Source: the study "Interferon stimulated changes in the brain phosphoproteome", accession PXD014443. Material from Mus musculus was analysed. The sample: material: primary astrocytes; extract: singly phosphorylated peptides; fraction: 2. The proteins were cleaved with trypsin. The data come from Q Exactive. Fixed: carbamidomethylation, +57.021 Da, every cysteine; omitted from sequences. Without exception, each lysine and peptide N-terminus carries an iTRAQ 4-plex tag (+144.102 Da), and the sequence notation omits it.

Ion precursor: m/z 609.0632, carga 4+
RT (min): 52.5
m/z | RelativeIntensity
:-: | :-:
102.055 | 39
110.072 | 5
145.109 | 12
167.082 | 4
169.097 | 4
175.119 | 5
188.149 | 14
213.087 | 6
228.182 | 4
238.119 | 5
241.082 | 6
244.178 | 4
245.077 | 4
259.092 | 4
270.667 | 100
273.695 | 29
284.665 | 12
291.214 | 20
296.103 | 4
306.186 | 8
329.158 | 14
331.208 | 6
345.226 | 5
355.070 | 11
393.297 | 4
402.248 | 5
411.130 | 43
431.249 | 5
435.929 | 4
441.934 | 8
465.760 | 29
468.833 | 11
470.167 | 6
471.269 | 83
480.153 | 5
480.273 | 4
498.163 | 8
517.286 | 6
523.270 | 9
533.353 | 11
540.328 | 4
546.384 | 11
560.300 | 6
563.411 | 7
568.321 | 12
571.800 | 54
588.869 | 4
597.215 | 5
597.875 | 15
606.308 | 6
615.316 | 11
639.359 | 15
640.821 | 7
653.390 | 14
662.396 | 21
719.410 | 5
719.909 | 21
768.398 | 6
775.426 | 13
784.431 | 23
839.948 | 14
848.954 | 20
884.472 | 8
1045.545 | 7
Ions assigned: y1 +K = 291.214, y2 +K = 563.411, y4(2+) +TK = 468.833, y5(2+) +E = 533.353, y6(2+) +E = 597.875, y7(2+) +E = 662.396, y7(3+) = 441.934, y8(2+) +D = 719.909, y8(3+) = 480.273, y9(2+) +E = 784.431, y10(2+) +E = 848.954, y11(2+) +A = 884.472, b1 +V = 244.178, b2 +T = 345.226, b3 +G = 402.248, y2-17 = 546.384, y2-17(2+) = 273.695, y6-18(2+) = 588.869, y7-18(2+) = 653.390, y9-18(2+) = 775.426, y10-18(2+) = 839.948, b4-98 = 471.269, b5-98 = 568.321, b6-98 = 639.359, b7-98 = 768.398, int. PA = 169.097, int. EE-18 = 241.082, int. ED = 245.077, int. EE = 259.092, imm(E) = 102.055, whole tag = 145.109
Matches: {"VTGS(+79.97)PAEEDEEETKKK": "near certain"}
PTMs: phosphorylation on S4
Formula: C89[13C]12H170N23[15N]4O39P
Monoisotopic mass: 2432.2171 Da
Mass error: +2.7 ppm
Share of listed intensity explained: 52%
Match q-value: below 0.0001
Protein match: Coilin (Coil, Q5SU73)
Position in protein: 168-183
Protein's organism: Mus musculus
Order not shown by the fragments: S4-P5, T13-K14